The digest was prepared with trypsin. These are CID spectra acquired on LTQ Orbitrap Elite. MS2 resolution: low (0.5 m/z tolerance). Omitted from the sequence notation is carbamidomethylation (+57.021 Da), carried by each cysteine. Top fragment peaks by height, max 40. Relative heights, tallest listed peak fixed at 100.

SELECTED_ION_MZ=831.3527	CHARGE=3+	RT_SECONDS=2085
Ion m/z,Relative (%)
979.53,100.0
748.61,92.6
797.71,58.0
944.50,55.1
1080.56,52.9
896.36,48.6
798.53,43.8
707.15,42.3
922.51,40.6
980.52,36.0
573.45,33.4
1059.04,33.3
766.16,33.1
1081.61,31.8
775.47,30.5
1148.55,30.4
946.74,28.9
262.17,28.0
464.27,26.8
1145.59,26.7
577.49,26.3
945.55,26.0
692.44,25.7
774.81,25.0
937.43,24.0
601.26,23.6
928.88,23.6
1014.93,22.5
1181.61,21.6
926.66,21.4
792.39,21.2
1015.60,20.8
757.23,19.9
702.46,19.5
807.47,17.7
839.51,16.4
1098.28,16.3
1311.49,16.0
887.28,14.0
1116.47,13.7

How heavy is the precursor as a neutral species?
In daltons, 2491.036, from (m/z − 1.00728) × 3.

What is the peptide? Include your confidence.
GPADM(ox)LTLEGM(ox)YTTGDDDLSDSR
Posterior probability: 99%

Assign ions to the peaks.
262.17 y2, 464.27 y4, 577.49 y5, 601.26 b6, 692.44 y6, 702.46 b7, 707.15 b13^2, 748.61 b14-H2O^2, 774.81 y14^2, 807.47 y7, 839.51 y15^2, 896.36 y16^2, 922.51 y8, 944.50 b9, 945.55 b9+i, 946.74 y17^2, 979.53 y9, 980.52 y9+i, 1014.93 b19^2, 1080.56 y10, 1081.61 y10+i, 1148.55 b11, 1181.61 y11

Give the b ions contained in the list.
b6, b7, b9, b11, b13 and b19.

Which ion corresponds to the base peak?
m/z 979.53 represents y9, namely the last 9 residues (GDDDLSDSR), charge 1+.

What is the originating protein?
Alginate export domain-containing protein (MXAN_0219, Q1DFS2, Myxococcus xanthus), residues 440 to 462.

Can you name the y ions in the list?
y2, y4, y5, y6, y7, y8, y9, y10, y11, y14, y15, y16 and y17.